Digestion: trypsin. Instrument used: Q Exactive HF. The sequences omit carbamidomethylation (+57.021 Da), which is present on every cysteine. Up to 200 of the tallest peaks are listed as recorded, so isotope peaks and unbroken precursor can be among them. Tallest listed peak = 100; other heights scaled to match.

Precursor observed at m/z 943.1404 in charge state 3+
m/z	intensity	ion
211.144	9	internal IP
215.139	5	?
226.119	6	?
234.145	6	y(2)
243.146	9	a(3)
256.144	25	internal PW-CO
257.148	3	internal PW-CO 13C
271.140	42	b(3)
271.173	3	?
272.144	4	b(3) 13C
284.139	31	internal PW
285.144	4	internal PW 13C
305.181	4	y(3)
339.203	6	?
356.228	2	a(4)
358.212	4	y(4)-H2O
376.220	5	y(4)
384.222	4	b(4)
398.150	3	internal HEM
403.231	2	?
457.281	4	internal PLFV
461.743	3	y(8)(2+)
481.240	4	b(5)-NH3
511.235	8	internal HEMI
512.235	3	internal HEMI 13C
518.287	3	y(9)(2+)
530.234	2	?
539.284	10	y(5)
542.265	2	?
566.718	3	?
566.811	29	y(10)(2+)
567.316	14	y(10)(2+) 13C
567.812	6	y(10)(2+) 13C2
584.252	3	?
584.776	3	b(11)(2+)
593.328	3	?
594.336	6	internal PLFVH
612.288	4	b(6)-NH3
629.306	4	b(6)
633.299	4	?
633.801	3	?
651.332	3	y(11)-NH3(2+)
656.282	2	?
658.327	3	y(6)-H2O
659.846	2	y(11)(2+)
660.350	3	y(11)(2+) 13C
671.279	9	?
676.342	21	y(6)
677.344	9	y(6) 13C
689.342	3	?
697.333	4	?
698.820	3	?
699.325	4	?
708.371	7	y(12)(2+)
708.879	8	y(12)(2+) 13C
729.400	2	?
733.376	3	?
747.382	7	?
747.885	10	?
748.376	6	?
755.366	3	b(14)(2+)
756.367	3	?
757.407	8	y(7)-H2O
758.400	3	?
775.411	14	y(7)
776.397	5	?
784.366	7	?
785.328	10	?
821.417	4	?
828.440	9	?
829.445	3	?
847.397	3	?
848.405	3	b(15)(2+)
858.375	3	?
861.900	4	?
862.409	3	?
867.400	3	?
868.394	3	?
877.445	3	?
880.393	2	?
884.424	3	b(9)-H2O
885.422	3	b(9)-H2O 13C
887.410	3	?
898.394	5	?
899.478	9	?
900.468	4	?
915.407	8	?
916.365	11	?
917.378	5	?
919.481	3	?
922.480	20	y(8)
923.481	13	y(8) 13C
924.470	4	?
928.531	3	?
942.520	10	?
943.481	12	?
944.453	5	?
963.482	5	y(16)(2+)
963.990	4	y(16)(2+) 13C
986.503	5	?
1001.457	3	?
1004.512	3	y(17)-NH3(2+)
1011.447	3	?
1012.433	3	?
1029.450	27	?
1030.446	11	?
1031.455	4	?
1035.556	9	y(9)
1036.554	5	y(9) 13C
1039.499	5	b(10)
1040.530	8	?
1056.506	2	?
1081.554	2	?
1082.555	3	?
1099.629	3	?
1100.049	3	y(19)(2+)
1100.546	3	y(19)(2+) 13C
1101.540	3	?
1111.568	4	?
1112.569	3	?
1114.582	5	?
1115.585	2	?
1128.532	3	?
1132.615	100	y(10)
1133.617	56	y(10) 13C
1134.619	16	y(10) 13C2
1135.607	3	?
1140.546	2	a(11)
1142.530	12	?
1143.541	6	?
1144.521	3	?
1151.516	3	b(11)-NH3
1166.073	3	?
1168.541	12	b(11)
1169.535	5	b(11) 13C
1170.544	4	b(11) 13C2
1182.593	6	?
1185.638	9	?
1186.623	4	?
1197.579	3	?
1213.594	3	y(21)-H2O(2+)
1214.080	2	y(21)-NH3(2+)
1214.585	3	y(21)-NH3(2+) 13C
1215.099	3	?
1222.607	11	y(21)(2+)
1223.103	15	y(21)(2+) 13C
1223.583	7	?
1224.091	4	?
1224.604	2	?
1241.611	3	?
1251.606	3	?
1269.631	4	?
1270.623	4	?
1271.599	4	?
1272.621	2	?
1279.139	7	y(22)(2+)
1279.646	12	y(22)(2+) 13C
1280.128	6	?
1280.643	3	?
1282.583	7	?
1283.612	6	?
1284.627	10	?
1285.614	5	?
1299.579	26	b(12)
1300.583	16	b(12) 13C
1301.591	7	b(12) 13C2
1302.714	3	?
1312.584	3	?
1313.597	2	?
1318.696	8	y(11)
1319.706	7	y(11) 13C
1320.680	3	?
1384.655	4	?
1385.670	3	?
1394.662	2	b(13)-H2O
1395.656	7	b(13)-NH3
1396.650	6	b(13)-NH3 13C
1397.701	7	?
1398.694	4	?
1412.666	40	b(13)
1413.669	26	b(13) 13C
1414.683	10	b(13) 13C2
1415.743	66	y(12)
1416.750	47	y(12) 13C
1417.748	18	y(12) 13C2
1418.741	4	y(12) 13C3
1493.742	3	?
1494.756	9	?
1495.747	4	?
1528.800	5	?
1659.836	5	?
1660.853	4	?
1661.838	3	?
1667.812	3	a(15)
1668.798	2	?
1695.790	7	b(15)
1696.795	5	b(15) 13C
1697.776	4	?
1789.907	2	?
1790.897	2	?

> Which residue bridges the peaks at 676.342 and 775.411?
gap=99.069; residue=valine (V); residue mass=99.068

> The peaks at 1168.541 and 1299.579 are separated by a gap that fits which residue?
The two peaks differ by 131.038; this matches methionine (M), residue mass 131.040.

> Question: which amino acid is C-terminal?
The residue is lysine (K).

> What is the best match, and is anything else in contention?
GNVINMSSVHEMIPWPLFVHYAASK
Est. probability: 0.99

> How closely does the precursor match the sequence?
The calculated m/z comes out at 943.1401, for an error of +0.3 ppm.

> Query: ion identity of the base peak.
For m/z 1132.615, the assignment is y(10): the last 10 residues (PLFVHYAASK), charge 1+.

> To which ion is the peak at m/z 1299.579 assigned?
The ion observed at m/z 1299.579 is b(12). It represents the first 12 residues (GNVINMSSVHEM), charge 1+.